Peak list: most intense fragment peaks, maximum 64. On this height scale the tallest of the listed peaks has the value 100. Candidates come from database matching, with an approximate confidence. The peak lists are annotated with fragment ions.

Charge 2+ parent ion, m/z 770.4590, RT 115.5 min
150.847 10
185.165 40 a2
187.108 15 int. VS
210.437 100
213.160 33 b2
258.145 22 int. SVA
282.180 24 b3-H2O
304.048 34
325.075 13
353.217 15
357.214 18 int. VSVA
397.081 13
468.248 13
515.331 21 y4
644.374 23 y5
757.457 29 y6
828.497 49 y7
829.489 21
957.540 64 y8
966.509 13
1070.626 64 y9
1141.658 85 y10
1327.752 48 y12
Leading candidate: IVSVALEALENILR
Probability correct: 0.99
PTMs: none; Formula: C69H122N18O21; Theoretical neutral mass: 1538.9032 Da; Precursor mass error: +0.2 ppm; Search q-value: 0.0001; Taxon: Toxoplasma gondii; Measured neutral mass: 1538.903 Da; Residues the ladder does not order: I1-V2, S3-V4, N11-R14

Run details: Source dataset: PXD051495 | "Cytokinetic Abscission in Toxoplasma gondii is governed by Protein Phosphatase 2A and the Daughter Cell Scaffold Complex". Sample source (organism): Toxoplasma gondii. Digestion enzyme: trypsin. Measured on Q Exactive HF.